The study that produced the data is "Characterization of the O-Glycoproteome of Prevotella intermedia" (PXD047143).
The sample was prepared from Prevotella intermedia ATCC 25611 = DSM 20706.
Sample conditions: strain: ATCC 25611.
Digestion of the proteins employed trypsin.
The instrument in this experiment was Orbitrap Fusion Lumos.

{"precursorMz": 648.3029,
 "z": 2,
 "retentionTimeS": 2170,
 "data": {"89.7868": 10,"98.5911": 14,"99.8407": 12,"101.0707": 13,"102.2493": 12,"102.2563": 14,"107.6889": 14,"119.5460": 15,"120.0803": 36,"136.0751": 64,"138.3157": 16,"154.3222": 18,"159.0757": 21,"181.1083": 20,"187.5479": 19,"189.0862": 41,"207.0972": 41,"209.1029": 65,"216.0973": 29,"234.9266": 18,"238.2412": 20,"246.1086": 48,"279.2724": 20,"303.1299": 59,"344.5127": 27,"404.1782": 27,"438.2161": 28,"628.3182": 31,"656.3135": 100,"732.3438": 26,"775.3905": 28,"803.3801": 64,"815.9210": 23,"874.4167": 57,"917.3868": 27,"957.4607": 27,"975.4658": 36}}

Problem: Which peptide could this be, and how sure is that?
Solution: AHGYNLFATGGTS (firm, 99%)

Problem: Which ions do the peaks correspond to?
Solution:
207.0972	y2
209.1029	b2
656.3135	b6
803.3801	b7
874.4167	b8
975.4658	b9
189.0862	y2-H2O
246.1086	y3-H2O
303.1299	y4-H2O
404.1782	y5-H2O
957.4607	b9-H2O
181.1083	a2
628.3182	a6
775.3905	a7
159.0757	internal TG
216.0973	internal TGG
120.0803	F immonium
136.0751	Y immonium

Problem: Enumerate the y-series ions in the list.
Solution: y2.